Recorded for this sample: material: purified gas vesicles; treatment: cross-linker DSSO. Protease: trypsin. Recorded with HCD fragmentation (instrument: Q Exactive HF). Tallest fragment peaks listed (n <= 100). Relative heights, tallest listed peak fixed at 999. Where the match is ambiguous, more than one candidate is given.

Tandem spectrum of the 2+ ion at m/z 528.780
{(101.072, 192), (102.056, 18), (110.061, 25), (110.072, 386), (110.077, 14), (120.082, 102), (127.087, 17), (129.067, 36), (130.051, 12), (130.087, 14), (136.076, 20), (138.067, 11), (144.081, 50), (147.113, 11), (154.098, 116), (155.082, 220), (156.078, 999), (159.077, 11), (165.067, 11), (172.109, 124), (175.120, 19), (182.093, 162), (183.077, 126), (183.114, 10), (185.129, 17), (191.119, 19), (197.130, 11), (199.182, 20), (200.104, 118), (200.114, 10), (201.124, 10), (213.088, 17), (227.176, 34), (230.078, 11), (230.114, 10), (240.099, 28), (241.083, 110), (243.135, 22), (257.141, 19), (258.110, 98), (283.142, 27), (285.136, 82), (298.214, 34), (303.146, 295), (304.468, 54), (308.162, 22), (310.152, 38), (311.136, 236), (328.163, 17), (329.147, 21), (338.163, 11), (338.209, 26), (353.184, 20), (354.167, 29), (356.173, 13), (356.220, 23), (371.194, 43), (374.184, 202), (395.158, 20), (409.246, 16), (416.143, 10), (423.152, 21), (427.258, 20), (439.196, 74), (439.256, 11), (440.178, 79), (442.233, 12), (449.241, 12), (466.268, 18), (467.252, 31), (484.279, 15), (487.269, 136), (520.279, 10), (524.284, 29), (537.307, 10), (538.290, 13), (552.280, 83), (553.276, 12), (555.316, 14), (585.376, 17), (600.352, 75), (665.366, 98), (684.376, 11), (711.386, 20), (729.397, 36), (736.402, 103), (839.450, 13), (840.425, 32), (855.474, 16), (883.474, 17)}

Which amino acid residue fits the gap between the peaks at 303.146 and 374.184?
Measured gap 71.038 versus residue mass 71.037: a match to alanine (A).

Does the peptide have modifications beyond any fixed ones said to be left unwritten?
No, none.

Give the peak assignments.
| m/z | ion |
|---|---|
| 156.078 | y1 +H |
| 303.146 | y2 +F |
| 374.184 | y3 +A |
| 487.269 | y4 +L |
| 600.352 | y5 +L |
| 729.397 | y6 +E |
| 200.104 | b2 +QA |
| 328.163 | b3 +Q |
| 138.067 | y1-H2O |
| 285.136 | y2-H2O |
| 356.173 | y3-H2O |
| 711.386 | y6-H2O |
| 839.450 | y7-H2O |
| 840.425 | y7-NH3 |
| 182.093 | b2-H2O |
| 183.077 | b2-NH3 |
| 310.152 | b3-H2O |
| 311.136 | b3-NH3 |
| 439.196 | b4-H2O |
| 440.178 | b4-NH3 |
| 552.280 | b5-H2O |
| 665.366 | b6-H2O |
| 736.402 | b7-H2O |
| 883.474 | b8-H2O |
| 101.072 | a1 |
| 172.109 | a2 |
| 185.129 | int LA |
| 199.182 | int LL-CO |
| 227.176 | int LL |
| 230.114 | int QE-CO |
| 240.099 | int QE-H2O |
| 243.135 | int EL |
| 258.110 | int QE |
| 298.214 | int LLA |
| 329.147 | int AQE |
| 338.209 | int ELL-H2O |
| 353.184 | int QEL-H2O |
| 356.220 | int ELL |
| 371.194 | int QEL |
| 427.258 | int ELLA |
| 442.233 | int AQEL |
| 484.279 | int QELL |
| 102.056 | immonium E |
| 110.072 | immonium H |
| 120.082 | immonium F |

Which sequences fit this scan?
QAQELLAFH (0.99)